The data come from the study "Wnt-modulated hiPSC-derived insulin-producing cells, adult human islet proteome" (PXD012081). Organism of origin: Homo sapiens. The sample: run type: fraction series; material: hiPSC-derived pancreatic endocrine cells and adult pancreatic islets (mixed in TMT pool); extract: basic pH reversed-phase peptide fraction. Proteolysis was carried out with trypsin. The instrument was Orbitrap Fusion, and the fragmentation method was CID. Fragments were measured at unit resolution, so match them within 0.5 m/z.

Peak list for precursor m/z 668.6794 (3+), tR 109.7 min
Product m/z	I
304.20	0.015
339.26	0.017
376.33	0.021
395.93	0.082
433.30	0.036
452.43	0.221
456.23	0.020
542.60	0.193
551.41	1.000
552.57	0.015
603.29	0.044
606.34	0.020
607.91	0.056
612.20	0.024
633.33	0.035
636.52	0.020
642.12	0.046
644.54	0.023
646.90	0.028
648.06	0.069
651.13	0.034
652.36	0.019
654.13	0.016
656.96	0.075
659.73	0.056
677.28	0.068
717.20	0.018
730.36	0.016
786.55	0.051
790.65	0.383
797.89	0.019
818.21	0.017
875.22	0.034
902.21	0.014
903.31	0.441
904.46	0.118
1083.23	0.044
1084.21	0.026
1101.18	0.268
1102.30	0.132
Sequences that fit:
1. (tmt)-DNFALIPEGTNGIEER | 99%
Modified residues: a TMT 6/10/11-plex tag on the N-terminus; Elemental formula: C84[13C]4H139N22[15N]O30; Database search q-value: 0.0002; Protein match: Dihydropyrimidinase-related protein 4 (DPYSL4, O14531); Protein positions: 346-361; Taxon: Homo sapiens; Observed mass: 2003.016 Da; Order not fixed by the main ion series: D1-A4, P7-E8, G9-T10, G12-I13, E14-R16
Peak labels:
b5++: 395.93
y3+: 433.30
b6++: 452.43
y10-H2O++ or y10-NH3++: 542.60
y10++: 551.41
y5+: 603.29
y11++: 607.91
b10++: 644.54
b4+: 677.28
b13++: 786.55
b5+: 790.65
y8+: 875.22
b6+: 903.31
b6+ isotope: 904.46
y10+: 1101.18
y10+ isotope: 1102.30